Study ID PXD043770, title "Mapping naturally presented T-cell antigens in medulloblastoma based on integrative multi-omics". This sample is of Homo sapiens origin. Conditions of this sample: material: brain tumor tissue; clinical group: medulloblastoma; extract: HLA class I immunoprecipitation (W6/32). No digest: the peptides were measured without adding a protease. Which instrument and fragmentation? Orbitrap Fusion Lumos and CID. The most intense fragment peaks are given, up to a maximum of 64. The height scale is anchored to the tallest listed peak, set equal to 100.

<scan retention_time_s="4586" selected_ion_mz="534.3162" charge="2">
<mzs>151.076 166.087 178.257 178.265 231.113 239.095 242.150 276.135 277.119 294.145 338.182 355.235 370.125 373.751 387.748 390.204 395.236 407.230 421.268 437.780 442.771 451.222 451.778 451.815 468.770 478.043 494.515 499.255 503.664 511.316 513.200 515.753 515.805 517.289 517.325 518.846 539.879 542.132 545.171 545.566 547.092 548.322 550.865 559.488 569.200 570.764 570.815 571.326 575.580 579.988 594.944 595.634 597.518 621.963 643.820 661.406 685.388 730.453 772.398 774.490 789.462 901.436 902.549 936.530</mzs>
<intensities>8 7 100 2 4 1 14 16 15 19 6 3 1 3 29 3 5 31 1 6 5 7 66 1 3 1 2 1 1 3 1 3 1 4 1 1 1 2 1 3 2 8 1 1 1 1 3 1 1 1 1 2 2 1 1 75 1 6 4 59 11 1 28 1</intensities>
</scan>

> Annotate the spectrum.
y1 +F = 166.09 | y2 +Q = 294.15 | y3 +I = 407.23 | y6 +PLI = 730.45 | b3 +SHI = 338.18 | b5 +PL = 548.32 | b6 +I = 661.41 | b7 +I = 774.49 | b7 2+ = 387.75 | b8 +Q = 902.55 | b8 2+ = 451.78 | y2-H2O = 276.14 | y2-NH3 = 277.12 | y3-NH3 = 390.20 | b8-H2O 2+ = 442.77 | internal IQ = 242.15 | internal IIQ = 355.24

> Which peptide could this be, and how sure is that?
SHIPLIIQF
Probability correct: 0.99
Runners-up: none found